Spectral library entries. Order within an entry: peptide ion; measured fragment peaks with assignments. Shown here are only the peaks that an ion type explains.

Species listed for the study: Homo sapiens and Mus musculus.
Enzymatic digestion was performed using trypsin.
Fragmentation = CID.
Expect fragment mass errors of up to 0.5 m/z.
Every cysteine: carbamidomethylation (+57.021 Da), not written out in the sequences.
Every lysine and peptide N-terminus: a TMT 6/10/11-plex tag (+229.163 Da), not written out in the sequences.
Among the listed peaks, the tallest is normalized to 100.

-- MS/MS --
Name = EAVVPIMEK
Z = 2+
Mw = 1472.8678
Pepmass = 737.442
Peak m/z  Height    ion
359.21    10        b1
376.25    11        y1
430.23    20        b2
501.22    4         a3
505.23    3         y2
529.34    46        b3
600.32    4         a4
628.37    76        b4
629.32    3         b4 M+1
636.31    10        y3
728.73    10        precursor-H2O 2+
838.49    8         b6
846.42    100       y5
847.39    10        y5 M+1
945.48    24        y6
946.30    3         y6 M+1
1044.60   7         y7
1115.71   10        y8
ID confidence: firm

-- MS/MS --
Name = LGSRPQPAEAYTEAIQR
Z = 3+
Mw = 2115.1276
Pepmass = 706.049
Peak m/z  Height    ion
343.17    11        b1
400.16    6         b2
434.96    10        b6 2+
487.29    38        y4 or b3
518.80    5         b8 2+
583.52    34        b9 2+
609.99    5         b10-H2O 2+
619.14    29        b10 2+
624.87    6         y11 2+
626.32    13        b4-NH3
627.29    5         b4-NH3 M+1
643.28    9         b4
691.38    18        b11-H2O 2+
699.98    12        precursor-H2O 3+
717.28    17        y6
728.85    11        y13-NH3 2+ or y13-H2O 2+
742.05    10        b12-H2O 2+
750.83    16        b12 2+
806.57    8         b13-H2O 2+ or y14-H2O 2+
815.56    85        y14 2+ or b13 2+
851.19    100       b14 2+
887.47    31        y16 2+
907.31    15        b15 2+
951.44    28        y8
971.59    19        b16 2+
1080.59   8         y9
1248.63   13        y11
1249.57   5         y11 M+1
1473.77   7         y13
ID confidence: firm

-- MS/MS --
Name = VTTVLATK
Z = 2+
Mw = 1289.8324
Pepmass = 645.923
Peak m/z  Height    ion
301.17    25        a1
329.20    30        b1
376.41    41        y1
430.38    10        b2
477.27    47        y2
531.29    49        b3
548.55    31        y3
630.41    24        b4
661.46    56        y4
743.49    22        b5
744.40    9         b5 M+1
814.61    10        b6
861.54    28        y6
915.65    25        b7
962.66    100       y7
ID confidence: firm